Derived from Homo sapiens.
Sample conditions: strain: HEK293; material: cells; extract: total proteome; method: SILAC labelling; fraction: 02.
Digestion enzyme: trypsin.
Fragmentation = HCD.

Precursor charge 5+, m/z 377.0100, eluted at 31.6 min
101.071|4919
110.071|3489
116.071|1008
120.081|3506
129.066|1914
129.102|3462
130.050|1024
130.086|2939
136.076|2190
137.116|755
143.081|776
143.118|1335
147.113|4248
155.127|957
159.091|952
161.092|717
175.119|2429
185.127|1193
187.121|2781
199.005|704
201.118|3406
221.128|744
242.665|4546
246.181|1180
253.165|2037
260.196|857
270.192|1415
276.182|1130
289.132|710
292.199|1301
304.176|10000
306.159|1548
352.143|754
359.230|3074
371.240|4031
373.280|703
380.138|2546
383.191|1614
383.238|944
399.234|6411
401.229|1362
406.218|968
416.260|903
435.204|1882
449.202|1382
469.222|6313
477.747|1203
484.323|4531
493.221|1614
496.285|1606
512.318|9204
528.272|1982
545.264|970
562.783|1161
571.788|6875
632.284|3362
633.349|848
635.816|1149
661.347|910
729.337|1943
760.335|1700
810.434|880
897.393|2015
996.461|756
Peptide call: LREIVGASTNWRDHVK (highly likely)
Chemical formula: C82H133N27O24
Calculated monoisotopic mass: 1880.0017 Da
Precursor mass error: +6.3 ppm
Protein match: Acyl-coenzyme A thioesterase 9, mitochondrial (ACOT9, Q9Y305)
Protein's organism: Homo sapiens
Measured neutral mass: 1880.014 Da
Annotated peaks:
- 110.071: imm. H
- 129.102: y1-H2O
- 130.086: y1-NH3
- 147.113: y1
- 159.091: imm. W
- 246.181: y2
- 253.165: b2-NH3
- 270.192: b2
- 371.240: a3
- 383.238: y3
- 399.234: b3
- 477.747: y7^2
- 484.323: a4
- 512.318: b4
- 528.272: y8^2
- 562.783: y9-H2O^2
- 571.788: y9^2
- 635.816: y11^2
Apparently also in the isolation window: RFPPYYMR, charge 3, m/z 377.19; its peaks: y1 175.119, b2 304.176, y2 306.159, b3 401.229, y3 469.222, y4 632.284, b5 661.347, y5 729.337